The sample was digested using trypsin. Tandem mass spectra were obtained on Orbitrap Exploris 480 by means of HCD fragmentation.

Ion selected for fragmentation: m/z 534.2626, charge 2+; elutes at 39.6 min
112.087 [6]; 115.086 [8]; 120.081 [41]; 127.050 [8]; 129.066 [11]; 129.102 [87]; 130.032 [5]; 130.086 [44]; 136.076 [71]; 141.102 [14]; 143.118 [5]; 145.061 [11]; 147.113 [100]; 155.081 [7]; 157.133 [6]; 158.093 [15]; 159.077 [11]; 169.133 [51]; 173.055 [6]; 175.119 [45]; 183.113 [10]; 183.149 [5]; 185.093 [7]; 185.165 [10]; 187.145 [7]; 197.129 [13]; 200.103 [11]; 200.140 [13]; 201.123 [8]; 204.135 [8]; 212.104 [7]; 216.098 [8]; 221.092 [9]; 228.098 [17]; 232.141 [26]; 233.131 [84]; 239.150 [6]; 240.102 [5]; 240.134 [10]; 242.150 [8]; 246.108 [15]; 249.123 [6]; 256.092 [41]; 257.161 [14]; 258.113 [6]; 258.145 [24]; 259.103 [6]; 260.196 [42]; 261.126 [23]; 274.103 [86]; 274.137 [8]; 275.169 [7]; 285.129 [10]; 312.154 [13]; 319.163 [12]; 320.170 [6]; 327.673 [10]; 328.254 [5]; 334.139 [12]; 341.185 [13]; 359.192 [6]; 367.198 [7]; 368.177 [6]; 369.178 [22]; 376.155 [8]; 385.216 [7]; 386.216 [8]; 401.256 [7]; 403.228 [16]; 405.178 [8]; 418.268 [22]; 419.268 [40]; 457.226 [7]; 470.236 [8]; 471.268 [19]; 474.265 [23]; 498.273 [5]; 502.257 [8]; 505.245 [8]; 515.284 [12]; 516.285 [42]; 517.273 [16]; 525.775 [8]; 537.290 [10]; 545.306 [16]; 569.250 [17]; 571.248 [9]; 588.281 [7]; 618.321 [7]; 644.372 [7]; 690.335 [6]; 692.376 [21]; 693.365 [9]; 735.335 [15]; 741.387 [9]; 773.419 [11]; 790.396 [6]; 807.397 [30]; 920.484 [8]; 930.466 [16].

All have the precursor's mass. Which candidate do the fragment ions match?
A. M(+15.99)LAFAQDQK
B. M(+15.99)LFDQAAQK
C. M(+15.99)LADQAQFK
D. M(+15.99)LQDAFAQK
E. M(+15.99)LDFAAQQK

Candidate E: M(+15.99)LDFAAQQK. Compare the matched b and y ions: 5 for A, 6 for B, 4 for C, 5 for D and 10 for E.

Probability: 99%
Annotated peaks: y1 (147.11), y2 (275.17), y3 (403.23), y4 (474.27), y5 (545.31), y6 (692.38), y7 (807.40), y8 (920.48), b2 (261.13), b3 (376.16), y1-18 (129.10), y1-17 (130.09), y2-18 (257.16), y2-17 (258.15), y3-18 (385.22), b2-64 (197.13), b3-64 (312.15), a2 (233.13), DFA internal (334.14), DFAA internal (405.18), imm. F (120.08)